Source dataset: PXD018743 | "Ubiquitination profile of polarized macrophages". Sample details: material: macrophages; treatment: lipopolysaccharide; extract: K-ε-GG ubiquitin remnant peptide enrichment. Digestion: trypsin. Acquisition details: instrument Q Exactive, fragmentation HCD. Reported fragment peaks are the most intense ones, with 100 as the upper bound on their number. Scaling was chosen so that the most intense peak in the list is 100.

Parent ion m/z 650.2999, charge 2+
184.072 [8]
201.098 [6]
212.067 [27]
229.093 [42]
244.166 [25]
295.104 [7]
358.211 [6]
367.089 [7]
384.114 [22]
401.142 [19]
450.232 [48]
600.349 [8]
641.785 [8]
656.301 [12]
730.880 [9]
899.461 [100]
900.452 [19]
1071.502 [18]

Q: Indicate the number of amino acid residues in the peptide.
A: The peptide has 11 residues.

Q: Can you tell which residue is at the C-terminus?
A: K, lysine.

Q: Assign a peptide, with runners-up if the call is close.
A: NNGDPSDK(gg)NPK, probability 99%

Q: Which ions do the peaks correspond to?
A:
  244.17 y2 +PK
  358.21 y3 +N
  600.35 y4 +K(gg)
  899.46 y7 +PSD
  450.23 y7(2+)
  1071.50 y9 +GD
  229.09 b2 +NN
  401.14 b4 +GD
  212.07 b2-17
  384.11 b4-17
  201.10 a2
  641.79 parent-17(2+)
  656.30 int(PSDK(gg)N)

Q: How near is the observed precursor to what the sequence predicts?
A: Error in ppm: +0.1 (calculated m/z 650.2998).

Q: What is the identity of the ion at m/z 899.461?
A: That's y7 at m/z 899.461, in other words the last 7 residues (PSDKNPK), charge 1+.